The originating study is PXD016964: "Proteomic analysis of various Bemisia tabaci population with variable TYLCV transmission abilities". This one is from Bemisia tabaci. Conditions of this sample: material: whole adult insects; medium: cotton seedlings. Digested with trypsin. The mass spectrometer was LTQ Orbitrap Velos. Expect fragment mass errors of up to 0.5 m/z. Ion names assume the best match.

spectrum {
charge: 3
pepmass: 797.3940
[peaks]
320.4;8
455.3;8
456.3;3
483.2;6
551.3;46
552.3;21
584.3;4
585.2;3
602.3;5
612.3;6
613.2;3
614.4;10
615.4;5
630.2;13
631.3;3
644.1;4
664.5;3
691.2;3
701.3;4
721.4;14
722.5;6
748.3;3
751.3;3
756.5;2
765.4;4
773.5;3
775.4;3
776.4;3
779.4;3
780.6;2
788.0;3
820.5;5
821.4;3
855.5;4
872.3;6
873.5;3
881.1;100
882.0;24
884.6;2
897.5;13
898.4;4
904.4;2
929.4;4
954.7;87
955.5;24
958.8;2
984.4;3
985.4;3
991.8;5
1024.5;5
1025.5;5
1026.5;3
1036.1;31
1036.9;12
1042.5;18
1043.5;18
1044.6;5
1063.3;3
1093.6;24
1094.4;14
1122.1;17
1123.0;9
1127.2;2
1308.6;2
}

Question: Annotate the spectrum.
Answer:
- 483.2: b4+
- 602.3: a5+
- 612.3: b5-H2O+
- 613.2: b5-H2O+ isotope
- 614.4: y5+
- 615.4: y5+ isotope
- 630.2: b5+
- 631.3: b5+ isotope
- 644.1: y12++
- 765.4: a6+
- 775.4: b6-H2O+
- 872.3: b7-H2O+
- 873.5: b7-H2O+ isotope
- 881.1: y16++
- 897.5: y8+
- 898.4: y8+ isotope
- 954.7: y17++
- 1036.1: y18++
- 1093.6: y19++
- 1122.1: y20++
- 1308.6: b11+

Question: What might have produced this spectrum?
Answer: FGDYFYPTIFGGQPADPEKLK
Estimated confidence: 99%

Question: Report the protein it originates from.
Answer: Glutathione S-transferase d2 (A0A223FQW3), residues 110 to 130 (shared; other genes: 6).

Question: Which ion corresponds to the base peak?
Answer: The identity of the m/z 881.1 peak is y16++: the last 16 residues (YPTIFGGQPADPEKLK), charge 2+.

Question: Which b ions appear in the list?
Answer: b4, b5 and b11.

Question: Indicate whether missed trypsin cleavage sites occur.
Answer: 1, namely after K19.